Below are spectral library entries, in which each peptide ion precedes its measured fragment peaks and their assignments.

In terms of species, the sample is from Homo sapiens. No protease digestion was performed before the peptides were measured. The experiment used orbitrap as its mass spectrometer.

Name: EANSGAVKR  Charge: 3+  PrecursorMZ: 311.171
71.087	7	?
74.061	4	?
84.045	54	imm(E-H2O)
87.056	16	imm(N)
88.041	6	?
101.061	3	?
111.117	3	?
129.066	4	GA internal
129.102	14	?
139.124	18	?
143.156	15	?
155.082	83	?
159.075	5	?
167.155	3	?
169.196	5	?
175.119	23	y1
183.077	19	b2-H2O
183.113	4	?
203.105	7	?
234.954	7	?
237.164	6	y4++
265.674	19	y5++
274.985	7	?
283.030	19	?
300.183	3	y6-H2O++
303.214	13	y2
313.117	4	?
314.185	7	?
347.168	6	?
357.207	4	y7-H2O++
371.702	6	?
373.207	3	?
402.283	23	y3
473.320	16	y4
530.342	23	y5
617.374	83	y6
696.378	12	?
714.377	100	?
731.415	21	y7
785.428	38	y8-NH3
Conf.: 0.99